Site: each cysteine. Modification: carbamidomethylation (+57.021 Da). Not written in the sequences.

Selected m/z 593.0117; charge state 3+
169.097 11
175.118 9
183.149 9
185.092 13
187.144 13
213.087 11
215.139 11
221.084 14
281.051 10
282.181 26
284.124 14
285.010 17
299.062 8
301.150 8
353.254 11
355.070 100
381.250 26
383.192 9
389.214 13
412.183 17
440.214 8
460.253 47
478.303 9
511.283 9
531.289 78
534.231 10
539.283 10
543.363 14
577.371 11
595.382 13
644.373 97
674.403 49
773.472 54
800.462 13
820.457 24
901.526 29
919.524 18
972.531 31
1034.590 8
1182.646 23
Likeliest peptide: LTPALVPLGDGVLAAVRD (0.90)
Modified residues: none; Precursor mass error: -0.7 ppm; Matched intensity: 46%; Backbone bonds with an ion: 8 of 17; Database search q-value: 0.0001; From protein: Probable O-methyltransferase Rv1220c (Rv1220c, P9WJZ7); Protein's organism: Mycobacterium tuberculosis; Neutral mass: 1776.013 Da; Order not shown by the fragments: L1-T2, P3-V6, P7-D10, V16-D18
Peak assignments: 187.144: a2, 215.139: b2, 282.181: int PAL, 381.250: int PALV, 383.192: int PLGD, 389.214: y3, 440.214: int PLGDG, 460.253: y4, 478.303: b5-H2O, 531.289: y5, 539.283: int PLGDGV, 577.371: b6-H2O, 595.382: b6, 644.373: y6, 800.462: y8, 1034.590: b11, 1182.646: y12
Apparently also in the isolation window: DPAQVMAALLR (2+), giving 175.118: y1, 213.087: b2, 284.124: b3, 412.183: b4, 543.363: y5, 674.403: y6, 773.472: y7, 901.526: y8

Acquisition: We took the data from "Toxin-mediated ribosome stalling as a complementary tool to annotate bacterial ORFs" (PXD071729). The sample was prepared from Mycobacterium tuberculosis H37Rv. The sample was digested using trypsin. Data acquired on Orbitrap Eclipse.